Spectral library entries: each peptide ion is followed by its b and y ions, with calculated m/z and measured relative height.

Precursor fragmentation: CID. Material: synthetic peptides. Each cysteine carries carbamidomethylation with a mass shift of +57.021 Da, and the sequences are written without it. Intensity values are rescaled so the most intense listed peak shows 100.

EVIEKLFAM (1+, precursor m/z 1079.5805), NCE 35
1. 930.53=100 b8
2. 859.49=83 b7
3. 712.42=52 b6
4. 599.34=16 b5
5. 609.34=14 y5
6. 738.39=12 y6
7. 471.24=12 b4
8. 851.47=9 y7
9. 342.20=3 b3
10. 950.54=2 y8
11. 481.25=2 y4
12. 368.16=1 y3

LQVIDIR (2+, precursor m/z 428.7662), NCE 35
1. 615.38=100 y5
2. 242.15=51 b2
3. 288.20=45 y2
4. 516.31=34 y4
5. 569.33=27 b5
6. 341.22=21 b3
7. 403.23=7 y3
8. 454.30=3 b4
9. 372.22=3 y6++
10. 743.44=2 y6
11. 175.12=1 y1
12. 682.41=1 b6
13. 308.19=1 y5++
14. 258.66=1 y4++

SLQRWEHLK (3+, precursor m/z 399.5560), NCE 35
1. 498.77=100 y7++
2. 555.31=9 y8++
3. 201.12=9 b2
4. 434.74=8 y6++
5. 525.78=5 b8++
6. 526.30=5 y4
7. 469.24=3 b7++
8. 260.20=1 y2
9. 243.15=1 b4++
10. 147.11=1 y1
11. 356.69=1 y5++
12. 485.28=1 b4
13. 712.38=1 y5
14. 199.13=1 y3++
15. 671.36=1 b5
16. 800.40=1 b6
17. 329.18=1 b3
18. 868.48=1 y6
19. 937.46=1 b7
20. 263.65=1 y4++
21. 397.26=1 y3

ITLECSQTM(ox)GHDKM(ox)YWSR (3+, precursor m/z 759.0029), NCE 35
1. 1030.93=100 y16++
2. 909.87=77 y14++
3. 974.39=75 y15++
4. 695.29=37 b12++
5. 1081.46=29 y17++
6. 829.86=24 y13++
7. 704.33=23 b6
8. 457.27=10 b4
9. 443.72=10 y6++
10. 886.42=10 y6
11. 933.43=9 b8
12. 598.27=9 y9++
13. 786.34=9 y12++
14. 611.29=7 y4
15. 637.78=6 b11++
16. 671.79=6 y10++
17. 1050.94=6 b17++
18. 617.30=5 b5
19. 569.76=4 y8++
20. 832.39=4 b7
21. 262.15=3 y2
22. 1080.47=3 b9
23. 501.23=3 y7++
24. 1274.55=3 b11
25. 328.22=2 b3
26. 448.23=2 y3
27. 1342.57=2 y10
28. 1001.45=2 y7
29. 1007.43=2 b16++
30. 914.39=2 b15++
31. 379.67=2 y5++
32. 1389.58=1 b12
33. 1137.49=1 b10
34. 215.14=1 b2
35. 1138.51=1 y8
36. 1195.53=1 y9
37. 1443.61=1 y11
38. 1517.67=1 b13

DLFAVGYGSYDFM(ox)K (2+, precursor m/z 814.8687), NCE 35
1. 1083.45=100 y9
2. 806.34=89 y6
3. 863.36=64 y7
4. 766.38=44 b7
5. 700.81=33 y12++
6. 546.29=32 b5
7. 447.22=28 b4
8. 1026.42=27 y8
9. 556.24=23 y4
10. 757.36=22 y13++
11. 1182.51=22 y10
12. 719.31=19 y5
13. 603.31=19 b6
14. 376.19=17 b3
15. 1482.62=14 b13
16. 441.22=14 y3
17. 1253.55=12 y11
18. 1073.49=9 b10
19. 1188.52=8 b11
20. 627.28=7 y11++
21. 910.43=7 b9
22. 542.23=7 y9++
23. 823.40=6 b8
24. 1335.59=5 b12
25. 294.15=3 y2
26. 432.18=2 y7++
27. 1400.62=2 y12
28. 229.12=1 b2

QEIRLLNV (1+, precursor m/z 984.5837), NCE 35
1. 727.48=100 y6
2. 867.50=16 b7
3. 527.29=4 b4
4. 753.46=3 b6
5. 640.38=2 b5
6. 614.40=2 y5
7. 856.53=1 y7
8. 371.19=1 b3
9. 458.30=1 y4
10. 345.21=1 y3

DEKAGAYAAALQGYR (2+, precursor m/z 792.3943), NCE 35
1. 734.88=100 y14++
2. 1140.58=99 y11
3. 1012.52=83 y9
4. 670.36=74 y13++
5. 849.46=72 y8
6. 735.33=72 b7
7. 1211.62=70 y12
8. 778.42=55 y7
9. 707.38=48 y6
10. 636.35=30 y5
11. 1083.56=26 y10
12. 523.26=23 y4
13. 444.21=23 b4
14. 395.20=21 y3
15. 572.27=19 b6
16. 877.41=18 b9
17. 1061.53=17 b11
18. 1189.58=16 b12
19. 806.37=14 b8
20. 948.44=13 b10
21. 501.23=8 b5
22. 373.17=7 b3
23. 1409.67=6 b14
24. 338.18=4 y2
25. 705.34=3 b14++
26. 1246.61=3 b13
27. 439.21=2 b9++
28. 1339.71=1 y13
29. 606.31=1 y12++
30. 425.23=1 y8++
31. 368.17=1 b7++
32. 245.08=1 b2
33. 531.27=1 b11++
34. 542.28=1 y10++
35. 403.69=1 b8++
36. 1468.75=1 y14
37. 595.30=1 b12++
38. 623.81=1 b13++